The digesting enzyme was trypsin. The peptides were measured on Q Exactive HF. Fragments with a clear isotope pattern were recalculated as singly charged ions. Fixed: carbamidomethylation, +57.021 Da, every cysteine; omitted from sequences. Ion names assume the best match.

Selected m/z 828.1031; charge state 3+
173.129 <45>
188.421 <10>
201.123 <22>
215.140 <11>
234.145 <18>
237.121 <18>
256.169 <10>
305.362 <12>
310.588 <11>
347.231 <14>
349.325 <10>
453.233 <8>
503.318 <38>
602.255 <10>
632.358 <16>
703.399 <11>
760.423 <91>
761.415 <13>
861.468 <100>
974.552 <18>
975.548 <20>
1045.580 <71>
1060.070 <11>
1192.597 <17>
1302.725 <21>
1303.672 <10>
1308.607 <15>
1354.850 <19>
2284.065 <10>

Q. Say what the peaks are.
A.
m/z 173.129: a2+
m/z 201.123: b2+
m/z 215.140: y4-NH3++
m/z 234.145: y2+
m/z 347.231: y3+
m/z 503.318: y5+
m/z 632.358: y6+
m/z 703.399: y7+
m/z 760.423: y8+
m/z 861.468: y9+
m/z 974.552: y10+
m/z 975.548: y10+ M+1
m/z 1045.580: y11+
m/z 1060.070: y21++
m/z 1302.725: y14+

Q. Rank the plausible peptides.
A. VTYSELETEKGSIALTGAEGVLSK, 99%

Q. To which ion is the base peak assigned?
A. m/z 861.468 represents y9+, namely the last 9 residues (TGAEGVLSK), charge 1+.

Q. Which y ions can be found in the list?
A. y2, y3, y5, y6, y7, y8, y9, y10, y11, y14 and y21.

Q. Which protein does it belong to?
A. Thioredoxin peroxidase (BJF96_g8783, A0A2J8E1W9), residues 142 to 165.